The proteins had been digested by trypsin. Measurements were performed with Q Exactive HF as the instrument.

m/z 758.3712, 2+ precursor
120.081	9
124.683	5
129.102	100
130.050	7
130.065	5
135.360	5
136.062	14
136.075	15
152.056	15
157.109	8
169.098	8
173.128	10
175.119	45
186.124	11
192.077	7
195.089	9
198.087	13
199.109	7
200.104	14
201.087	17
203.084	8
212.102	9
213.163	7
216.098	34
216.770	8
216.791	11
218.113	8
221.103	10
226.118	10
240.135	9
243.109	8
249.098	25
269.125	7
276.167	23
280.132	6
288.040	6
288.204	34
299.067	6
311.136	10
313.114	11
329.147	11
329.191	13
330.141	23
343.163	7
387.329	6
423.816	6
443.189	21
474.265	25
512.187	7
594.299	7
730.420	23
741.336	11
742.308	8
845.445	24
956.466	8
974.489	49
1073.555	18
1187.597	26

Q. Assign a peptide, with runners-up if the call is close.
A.
  (+42.01)-ASQNVEDQKGELR	99%

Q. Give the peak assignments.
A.
* 157.109 = y1-H2O
* 175.119 = y1
* 201.087 = b2
* 288.204 = y2
* 311.136 = b3-H2O
* 329.147 = b3
* 330.141 = int(SQN)
* 343.163 = int(NVE)
* 443.189 = b4
* 474.265 = y4
* 594.299 = y10 2+
* 730.420 = y6
* 845.445 = y7
* 956.466 = y8-H2O
* 974.489 = y8
* 1073.555 = y9
* 1187.597 = y10